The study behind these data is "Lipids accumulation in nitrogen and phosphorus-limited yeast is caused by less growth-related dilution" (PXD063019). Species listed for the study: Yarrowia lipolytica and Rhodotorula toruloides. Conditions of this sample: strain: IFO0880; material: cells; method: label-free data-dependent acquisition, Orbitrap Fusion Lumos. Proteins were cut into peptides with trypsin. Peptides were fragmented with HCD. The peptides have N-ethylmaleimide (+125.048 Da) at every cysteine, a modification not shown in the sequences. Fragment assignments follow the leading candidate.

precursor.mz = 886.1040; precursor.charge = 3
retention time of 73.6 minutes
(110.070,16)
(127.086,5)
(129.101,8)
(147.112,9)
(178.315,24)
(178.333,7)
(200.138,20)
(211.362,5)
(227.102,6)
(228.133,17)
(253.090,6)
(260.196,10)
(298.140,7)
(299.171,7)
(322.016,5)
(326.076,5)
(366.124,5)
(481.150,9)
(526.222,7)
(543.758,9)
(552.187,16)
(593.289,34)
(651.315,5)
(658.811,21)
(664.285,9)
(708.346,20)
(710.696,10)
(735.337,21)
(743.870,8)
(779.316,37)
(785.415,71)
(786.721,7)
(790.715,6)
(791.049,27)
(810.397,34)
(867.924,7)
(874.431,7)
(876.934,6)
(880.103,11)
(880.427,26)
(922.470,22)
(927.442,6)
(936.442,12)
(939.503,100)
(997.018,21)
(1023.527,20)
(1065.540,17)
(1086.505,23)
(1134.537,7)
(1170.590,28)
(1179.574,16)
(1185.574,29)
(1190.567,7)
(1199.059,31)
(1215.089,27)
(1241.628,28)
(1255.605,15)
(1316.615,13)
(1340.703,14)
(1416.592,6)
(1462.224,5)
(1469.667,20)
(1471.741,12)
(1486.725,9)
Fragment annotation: 147.112 = y1 +K; 260.196 = y2 +L; 785.415 = y7; 922.470 = y8 +H; 1023.527 = y9 +T; 1170.590 = y10 +F; 1241.628 = y11 +A; 1340.703 = y12 +V; 1471.741 = y13 +M; 939.503 = y17++; 997.018 = y18++ +D; 1065.540 = y19++ +H; 1179.574 = y20++ +C; 786.721 = y20+++; 1215.089 = y21++ +A; 810.397 = y21+++; 228.133 = b2 +NI; 299.171 = b3 +A; 664.285 = b5 +CH; 779.316 = b6 +D; 1086.505 = b9 +PPI; 543.758 = b9++; 1185.574 = b10 +V; 593.289 = b10++; 1316.615 = b11 +M; 658.811 = b11++; 708.346 = b12++ +V; 1486.725 = b13 +A; 743.870 = b13++; 867.924 = b15++ +FT; 936.442 = b16++ +H; 1134.537 = b20++; 1199.059 = b21++ +E; 1255.605 = b22++ +L; 129.101 = y1-H2O; 927.442 = b16-H2O++; 200.138 = a2; 880.103 = parent-H2O+++; 880.427 = parent-NH3+++; 366.124 = internal-CH; 481.150 = internal-CHD; 526.222 = internal-PNGQE; 552.187 = internal-ACHD; 110.070 = H immonium
Peptide: NIACHDPPIVMVAFTHPNGQELK
ID confidence: 0.99
Mods: only the fixed ones
Molecular formula: C118H182N32O34S2
Precursor error: -1.4 ppm
Share of listed intensity explained: 82%
Backbone bonds with an ion: 16 of 22
Specificity: one end was not made by the enzyme
Order not shown by the fragments: N1-I2, P7-I9, P17-Q20